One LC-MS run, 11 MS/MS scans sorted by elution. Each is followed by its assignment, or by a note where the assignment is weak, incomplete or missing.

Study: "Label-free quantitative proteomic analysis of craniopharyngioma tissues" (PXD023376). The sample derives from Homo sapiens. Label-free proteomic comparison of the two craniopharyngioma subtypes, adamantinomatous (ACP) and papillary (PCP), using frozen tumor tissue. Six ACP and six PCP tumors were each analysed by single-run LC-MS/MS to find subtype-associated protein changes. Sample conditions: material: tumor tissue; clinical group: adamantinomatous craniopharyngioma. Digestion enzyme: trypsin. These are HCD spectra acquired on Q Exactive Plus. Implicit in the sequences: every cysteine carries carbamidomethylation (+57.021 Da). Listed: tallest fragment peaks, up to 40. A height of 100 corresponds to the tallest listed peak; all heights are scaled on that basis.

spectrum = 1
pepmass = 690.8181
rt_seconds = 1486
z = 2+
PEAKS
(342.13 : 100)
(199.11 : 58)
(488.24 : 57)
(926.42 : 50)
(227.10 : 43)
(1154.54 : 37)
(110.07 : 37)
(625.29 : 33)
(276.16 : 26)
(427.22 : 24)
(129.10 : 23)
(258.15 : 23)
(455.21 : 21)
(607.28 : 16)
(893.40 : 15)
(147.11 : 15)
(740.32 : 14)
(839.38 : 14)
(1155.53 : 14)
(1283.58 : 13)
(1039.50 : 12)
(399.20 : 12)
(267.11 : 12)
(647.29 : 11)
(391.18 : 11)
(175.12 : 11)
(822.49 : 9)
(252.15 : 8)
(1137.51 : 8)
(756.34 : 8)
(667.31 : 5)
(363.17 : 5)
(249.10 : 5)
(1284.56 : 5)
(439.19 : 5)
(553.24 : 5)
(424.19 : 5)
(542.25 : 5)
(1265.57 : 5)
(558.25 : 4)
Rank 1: PEDISVDHPDEK, 0.99
Modifications: none
Chemical formula: C58H89N15O24
Explained intensity: 86%
Protein: Spectrin beta chain, non-erythrocytic 1 (SPTBN1, Q01082)
Taxon: Homo sapiens
Neutral mass: 1379.622 Da
Peak labels:
- Imm-H, 110.07
- y(1)-H2O, 129.10
- y(1), 147.11
- a(2), 199.11
- b(2), 227.10
- y(2)-H2O, 258.15
- y(2), 276.16
- b(3), 342.13
- y(3), 391.18
- a(4), 427.22
- SVDH internal, 439.19
- b(4), 455.21
- y(4), 488.24
- b(5), 542.25
- b(10)++, 553.24
- y(5)-H2O, 607.28
- y(5), 625.29
- y(6), 740.32
- b(7), 756.34
- y(7), 839.38
- b(8), 893.40
- y(8), 926.42
- y(9), 1039.50
- y(10)-NH3, 1137.51
- y(10), 1154.54
- y(11)-H2O, 1265.57
- y(11), 1283.58

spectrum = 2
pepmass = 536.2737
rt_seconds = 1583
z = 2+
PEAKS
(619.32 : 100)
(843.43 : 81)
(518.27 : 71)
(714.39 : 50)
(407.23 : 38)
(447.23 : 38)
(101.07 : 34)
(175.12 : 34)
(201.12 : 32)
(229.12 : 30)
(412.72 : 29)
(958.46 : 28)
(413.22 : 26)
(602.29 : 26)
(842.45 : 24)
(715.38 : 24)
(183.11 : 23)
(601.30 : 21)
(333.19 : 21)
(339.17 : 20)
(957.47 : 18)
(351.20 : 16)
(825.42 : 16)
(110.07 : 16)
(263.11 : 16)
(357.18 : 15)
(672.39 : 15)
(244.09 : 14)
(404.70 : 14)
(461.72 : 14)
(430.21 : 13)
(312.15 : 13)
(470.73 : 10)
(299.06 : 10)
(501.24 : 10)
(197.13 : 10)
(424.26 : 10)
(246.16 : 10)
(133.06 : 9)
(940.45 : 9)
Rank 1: not identified
Neutral mass: 1070.533 Da

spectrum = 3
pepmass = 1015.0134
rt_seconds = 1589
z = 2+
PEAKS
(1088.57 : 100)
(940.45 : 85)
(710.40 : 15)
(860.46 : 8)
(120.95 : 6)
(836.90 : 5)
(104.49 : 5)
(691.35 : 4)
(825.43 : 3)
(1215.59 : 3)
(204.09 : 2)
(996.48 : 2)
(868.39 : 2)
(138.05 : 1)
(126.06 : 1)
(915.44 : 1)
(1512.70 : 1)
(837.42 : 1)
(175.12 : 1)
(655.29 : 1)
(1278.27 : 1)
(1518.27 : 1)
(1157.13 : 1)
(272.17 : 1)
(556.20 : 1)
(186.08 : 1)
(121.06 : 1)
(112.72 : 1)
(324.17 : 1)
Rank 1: AQRGAEPETMQASTARAPR at M+1, 0.30
Neutral mass: 2028.012 Da (M+1 peak)
Peak labels:
- y(1), 175.12
- y(2), 272.17
- y(16)++, 836.90
- b(9), 940.45
- y(10), 1088.57
- b(15)-NH3, 1512.70

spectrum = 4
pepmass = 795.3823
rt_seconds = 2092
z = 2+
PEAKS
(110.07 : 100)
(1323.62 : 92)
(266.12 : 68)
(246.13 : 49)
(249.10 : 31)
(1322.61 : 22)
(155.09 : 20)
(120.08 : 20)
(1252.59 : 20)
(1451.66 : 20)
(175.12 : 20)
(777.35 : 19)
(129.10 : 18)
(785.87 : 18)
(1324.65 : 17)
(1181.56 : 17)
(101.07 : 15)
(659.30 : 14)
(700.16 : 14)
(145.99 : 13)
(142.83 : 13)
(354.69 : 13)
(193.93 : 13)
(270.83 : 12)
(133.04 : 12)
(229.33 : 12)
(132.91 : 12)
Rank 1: no confident match
Neutral mass: 1588.750 Da

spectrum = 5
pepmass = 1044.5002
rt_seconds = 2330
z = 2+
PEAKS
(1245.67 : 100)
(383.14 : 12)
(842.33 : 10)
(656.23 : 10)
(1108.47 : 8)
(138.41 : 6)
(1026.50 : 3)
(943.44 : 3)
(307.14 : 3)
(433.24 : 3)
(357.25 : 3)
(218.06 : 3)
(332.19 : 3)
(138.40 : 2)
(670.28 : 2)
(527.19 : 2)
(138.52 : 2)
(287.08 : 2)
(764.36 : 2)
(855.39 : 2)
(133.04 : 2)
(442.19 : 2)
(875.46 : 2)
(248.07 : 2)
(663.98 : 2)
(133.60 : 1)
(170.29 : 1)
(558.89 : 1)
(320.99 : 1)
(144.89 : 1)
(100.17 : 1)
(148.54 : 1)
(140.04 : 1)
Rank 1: no confident match
Neutral mass: 2086.986 Da

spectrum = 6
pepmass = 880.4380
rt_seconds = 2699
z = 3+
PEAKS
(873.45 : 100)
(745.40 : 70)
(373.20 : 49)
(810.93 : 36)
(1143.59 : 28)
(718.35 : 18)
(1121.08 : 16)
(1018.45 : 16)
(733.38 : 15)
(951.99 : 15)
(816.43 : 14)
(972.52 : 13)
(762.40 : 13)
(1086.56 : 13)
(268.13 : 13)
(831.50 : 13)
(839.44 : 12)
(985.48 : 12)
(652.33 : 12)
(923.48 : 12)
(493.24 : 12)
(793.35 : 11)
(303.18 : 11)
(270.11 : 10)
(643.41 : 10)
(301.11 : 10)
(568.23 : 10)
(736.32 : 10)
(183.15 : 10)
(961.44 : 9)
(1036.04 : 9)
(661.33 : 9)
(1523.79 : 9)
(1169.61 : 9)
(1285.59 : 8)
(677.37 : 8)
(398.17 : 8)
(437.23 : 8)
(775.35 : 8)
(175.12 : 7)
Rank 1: EAALKASQNTSSSNSSTRGTQNQLR at M+3, 0.50
Neutral mass: 2638.292 Da (M+3 peak)
Peak labels:
- y(1), 175.12
- y(7), 816.43
- y(8), 972.52
- y(19)-NH3++, 1018.45
- y(10)-NH3, 1143.59

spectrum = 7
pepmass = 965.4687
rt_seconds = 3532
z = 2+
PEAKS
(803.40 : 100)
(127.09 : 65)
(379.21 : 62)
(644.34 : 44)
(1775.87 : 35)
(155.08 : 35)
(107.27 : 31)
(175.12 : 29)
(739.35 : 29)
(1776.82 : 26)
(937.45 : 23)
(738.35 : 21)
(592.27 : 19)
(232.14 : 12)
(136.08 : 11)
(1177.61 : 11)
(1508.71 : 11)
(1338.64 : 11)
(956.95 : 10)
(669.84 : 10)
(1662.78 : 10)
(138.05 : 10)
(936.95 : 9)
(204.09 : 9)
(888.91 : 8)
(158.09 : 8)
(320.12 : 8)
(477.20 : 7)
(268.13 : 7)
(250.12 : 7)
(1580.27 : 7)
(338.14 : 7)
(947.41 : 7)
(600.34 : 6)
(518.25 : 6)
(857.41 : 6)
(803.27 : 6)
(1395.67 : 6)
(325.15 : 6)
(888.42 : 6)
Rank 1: GPP[Oxidation]GPP[Oxidation]GPP[Oxidation]GEQGLP[Oxidation]GLEGR, 0.70
Neutral mass: 1928.923 Da
Peak labels:
- a(2), 127.09
- b(2), 155.08
- y(1)-NH3, 158.09
- y(1), 175.12
- y(2), 232.14
- b(3)-H2O, 250.12
- b(3), 268.13
- b(4), 325.15
- b(7), 592.27
- y(6), 644.34
- y(13)++, 669.84
- y(16)++, 803.40
- y(18)++, 888.42
- y(19)++, 936.95
- p-NH3++, 956.95
- y(13), 1338.64
- y(14), 1395.67
- y(15), 1508.71
- y(17), 1662.78
- y(18), 1775.87

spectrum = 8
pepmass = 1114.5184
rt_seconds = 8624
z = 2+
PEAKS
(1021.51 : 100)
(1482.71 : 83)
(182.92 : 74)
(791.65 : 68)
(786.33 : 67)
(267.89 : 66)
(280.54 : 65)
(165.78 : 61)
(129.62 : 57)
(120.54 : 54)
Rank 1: KMMDTHGSWMKDAVYNSPK at M+2, 0.30
Neutral mass: 2227.022 Da (M+2 peak)
Peak labels:
- y(9), 1021.51
- y(13), 1482.71

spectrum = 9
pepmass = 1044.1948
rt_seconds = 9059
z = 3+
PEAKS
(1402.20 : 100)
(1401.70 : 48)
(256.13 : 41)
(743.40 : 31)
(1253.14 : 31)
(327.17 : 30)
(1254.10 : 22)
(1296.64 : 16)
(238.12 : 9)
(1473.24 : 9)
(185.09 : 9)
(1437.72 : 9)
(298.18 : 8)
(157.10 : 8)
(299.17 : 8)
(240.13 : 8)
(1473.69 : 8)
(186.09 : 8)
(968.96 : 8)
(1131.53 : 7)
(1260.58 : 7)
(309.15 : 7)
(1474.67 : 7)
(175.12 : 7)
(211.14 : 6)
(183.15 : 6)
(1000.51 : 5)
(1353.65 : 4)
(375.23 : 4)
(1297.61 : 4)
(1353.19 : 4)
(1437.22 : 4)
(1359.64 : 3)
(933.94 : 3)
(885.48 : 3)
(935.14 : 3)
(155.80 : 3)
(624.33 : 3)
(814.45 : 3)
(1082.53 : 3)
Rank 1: SPAAPLSPASSLLAGGSGSRPSPEQATANFFR at M+2, 0.85
Modifications: none
Chemical formula: C136H214N40O45
Explained intensity: 74%
Protein: Corticoliberin (CRH, P06850)
Taxon: Homo sapiens
Neutral mass: 3129.563 Da (M+2 peak)
Peak labels:
- a(2), 157.10
- y(1), 175.12
- PL-CO internal, 183.15
- b(2), 185.09
- AN internal, 186.09
- PL internal, 211.14
- b(3)-H2O, 238.12
- PAA internal, 240.13
- b(3), 256.13
- PLS internal, 298.18
- a(4), 299.17
- b(4)-H2O, 309.15
- b(4), 327.17
- b(7), 624.33
- y(19)++, 968.96
- y(25)++, 1253.14
- y(26)++, 1296.64
- y(27)++, 1353.19
- y(28)++, 1401.70
- y(28)++ isotope, 1402.20
- y(29)++, 1437.22
- y(29)++ isotope, 1437.72

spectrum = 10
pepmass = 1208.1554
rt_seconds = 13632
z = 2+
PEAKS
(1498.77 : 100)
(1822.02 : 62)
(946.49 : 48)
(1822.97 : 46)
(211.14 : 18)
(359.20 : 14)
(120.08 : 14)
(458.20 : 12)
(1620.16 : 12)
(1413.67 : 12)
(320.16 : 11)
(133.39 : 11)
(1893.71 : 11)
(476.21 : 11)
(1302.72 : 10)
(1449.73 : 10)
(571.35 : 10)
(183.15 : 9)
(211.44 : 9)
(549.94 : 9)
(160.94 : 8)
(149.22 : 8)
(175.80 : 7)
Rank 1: AFTSSVPLLPGALVDYPDVLPSR at M+1, 0.90
Modifications: none
Chemical formula: C112H176N26O33
Explained intensity: 64%
Protein: Serine/threonine-protein kinase PINK1, mitochondrial (PINK1, Q9BXM7)
Taxon: Homo sapiens
Neutral mass: 2414.296 Da (M+1 peak)
Peak labels:
- Imm-F, 120.08
- PL-CO internal, 183.15
- PL internal, 211.14
- b(3), 320.16
- y(3), 359.20
- b(5)-H2O, 476.21
- y(5), 571.35
- y(8), 946.49
- y(14), 1498.77
- y(17), 1822.02

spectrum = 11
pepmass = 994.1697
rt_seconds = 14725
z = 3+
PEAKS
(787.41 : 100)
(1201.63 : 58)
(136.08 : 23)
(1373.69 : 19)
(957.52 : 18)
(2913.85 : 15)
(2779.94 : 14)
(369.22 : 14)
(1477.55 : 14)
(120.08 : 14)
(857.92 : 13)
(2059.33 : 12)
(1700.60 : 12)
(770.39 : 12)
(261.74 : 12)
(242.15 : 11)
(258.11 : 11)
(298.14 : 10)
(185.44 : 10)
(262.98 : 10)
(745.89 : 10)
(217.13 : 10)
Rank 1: YAEQLLQEYVQLQGDPFGLPSFSPPR at M+1, 0.60
Neutral mass: 2979.487 Da (M+1 peak)
Peak labels:
- Imm-F, 120.08
- Imm-Y, 136.08
- QL internal, 242.15
- EQ internal, 258.11
- y(3), 369.22
- y(7)-NH3, 770.39
- y(7), 787.41
- y(9), 957.52
- y(11), 1201.63
- y(13), 1373.69